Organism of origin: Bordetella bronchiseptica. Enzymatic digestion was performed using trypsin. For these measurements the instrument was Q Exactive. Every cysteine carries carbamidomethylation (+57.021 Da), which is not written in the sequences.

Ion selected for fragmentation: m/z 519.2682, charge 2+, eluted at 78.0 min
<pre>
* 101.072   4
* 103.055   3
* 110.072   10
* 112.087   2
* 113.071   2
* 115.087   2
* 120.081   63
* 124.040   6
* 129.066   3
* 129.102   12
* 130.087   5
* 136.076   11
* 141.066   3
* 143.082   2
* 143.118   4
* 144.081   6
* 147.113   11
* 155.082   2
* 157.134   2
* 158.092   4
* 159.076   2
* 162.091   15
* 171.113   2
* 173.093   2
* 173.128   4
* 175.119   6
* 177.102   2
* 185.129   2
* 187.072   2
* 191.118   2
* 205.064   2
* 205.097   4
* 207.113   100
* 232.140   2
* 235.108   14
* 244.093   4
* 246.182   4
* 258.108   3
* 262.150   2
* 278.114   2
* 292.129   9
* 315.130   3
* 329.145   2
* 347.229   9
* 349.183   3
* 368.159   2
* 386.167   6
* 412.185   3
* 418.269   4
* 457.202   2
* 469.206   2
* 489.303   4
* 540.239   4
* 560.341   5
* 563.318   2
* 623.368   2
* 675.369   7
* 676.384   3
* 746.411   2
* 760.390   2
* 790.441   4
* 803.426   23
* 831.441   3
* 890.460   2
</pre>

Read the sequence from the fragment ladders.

Precursor (2+) at m/z 519.2682: neutral mass 1036.522 Da.

With water plus a proton (19.018) as the starting point, the y ladder from the C-terminus reads:
y1 147.113: +128.095 = K
y2 246.182: +99.069 = V
y3 347.229: +101.047 = T
y4 418.269: +71.040 = A
y5 489.303: +71.034 = A
y6 560.341: +71.038 = A
y7 675.369: +115.028 = D
y8 746.411: +71.042 = A
y9 803.426: +57.015 = G
Subtracting the last y ion from MH+: 234.10 = possibly A + Y, or F + S, or H + P (order not shown)

b series, read from the N-terminus, beginning at a proton (1.007):
b2 235.108: +234.101 = possibly A + Y, or F + S, or H + P (order not shown)
b3 292.129: +57.021 = G

Reading, N- to C-terminus: (234.101 Da)GADAAATVK (unresolved stretches are given as masses).

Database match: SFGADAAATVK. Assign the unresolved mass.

SF accounts for the 234.101 gap (calc. 234.100).
Total: 1036.519 Da calculated, 1036.522 Da from the precursor.

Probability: 99%
Annotated peaks:
147.113 y1
246.182 y2
347.229 y3
418.269 y4
489.303 y5
560.341 y6
675.369 y7
746.411 y8
803.426 y9
235.108 b2
292.129 b3
129.102 y1-H2O
130.087 y1-NH3
207.113 a2
101.072 int. GA-CO
115.087 int. AA-CO
129.066 int. GA
143.082 int. AA
155.082 int. AT-H2O
159.076 int. AD-CO
173.093 int. AT
177.102 int. FG-CO
187.072 int. AD
205.097 int. FG
244.093 int. GAD
258.108 int. ADA
315.130 int. GADA
329.145 int. ADAA
120.081 F immonium